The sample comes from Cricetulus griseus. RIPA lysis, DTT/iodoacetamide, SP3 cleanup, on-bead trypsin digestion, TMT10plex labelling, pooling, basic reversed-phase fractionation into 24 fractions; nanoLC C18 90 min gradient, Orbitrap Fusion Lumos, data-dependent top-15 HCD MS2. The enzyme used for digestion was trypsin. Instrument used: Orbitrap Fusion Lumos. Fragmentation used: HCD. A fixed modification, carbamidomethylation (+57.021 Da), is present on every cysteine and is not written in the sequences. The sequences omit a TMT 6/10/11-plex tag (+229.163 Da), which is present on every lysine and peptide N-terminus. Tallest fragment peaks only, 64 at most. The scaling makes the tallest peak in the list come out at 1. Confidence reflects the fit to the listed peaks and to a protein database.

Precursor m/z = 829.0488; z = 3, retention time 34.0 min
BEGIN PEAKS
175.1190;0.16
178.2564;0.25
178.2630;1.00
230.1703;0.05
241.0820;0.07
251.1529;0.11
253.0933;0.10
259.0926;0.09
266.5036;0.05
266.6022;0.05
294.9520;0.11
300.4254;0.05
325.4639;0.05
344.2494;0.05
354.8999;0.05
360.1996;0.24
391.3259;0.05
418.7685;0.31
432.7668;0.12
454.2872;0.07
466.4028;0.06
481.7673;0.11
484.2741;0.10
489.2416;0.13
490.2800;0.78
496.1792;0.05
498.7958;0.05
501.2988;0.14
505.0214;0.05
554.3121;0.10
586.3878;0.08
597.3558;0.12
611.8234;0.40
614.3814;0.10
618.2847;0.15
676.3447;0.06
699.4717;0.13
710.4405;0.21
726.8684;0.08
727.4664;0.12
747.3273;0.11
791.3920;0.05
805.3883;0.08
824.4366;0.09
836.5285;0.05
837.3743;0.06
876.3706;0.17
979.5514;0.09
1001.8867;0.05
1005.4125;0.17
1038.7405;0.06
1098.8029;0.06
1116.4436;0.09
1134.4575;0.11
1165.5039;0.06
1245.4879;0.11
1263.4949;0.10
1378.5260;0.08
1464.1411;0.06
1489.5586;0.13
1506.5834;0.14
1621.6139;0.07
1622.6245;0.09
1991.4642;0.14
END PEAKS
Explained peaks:
175.1190  y1
360.1996  y3
489.2416  y4
618.2847  y5
747.3273  y6
876.3706  y7
1005.4125  y8
1134.4575  y9
1263.4949  y10
1378.5260  y11
1506.5834  y12
1621.6139  y13
501.2988  b2
251.1529  b2++
614.3814  b3
727.4664  b4
432.7668  b5++
979.5514  b6
490.2800  b6++
554.3121  b7++
611.8234  b8++
676.3447  b9++
805.3883  b11++
1116.4436  y9-H2O
1245.4879  y10-H2O
1489.5586  y12-NH3
484.2741  b2-NH3
597.3558  b3-NH3
710.4405  b4-NH3
481.7673  b6-NH3++
586.3878  a3
699.4717  a4
241.0820  int. EE-H2O
253.0933  int. HD
259.0926  int. EE
496.1792  int. HDQD
230.1703  whole tag
1622.6245  y13 isotope
Best match: RDLIHDQDEEEEEEEGQR (prob. 0.99)
Modified residues: only the fixed ones
Monoisotopic mass: 2484.1204 Da
Error: +1.7 ppm
Neutral mass: 2484.125 Da
Order not shown by the fragments: R1-D2, G16-Q17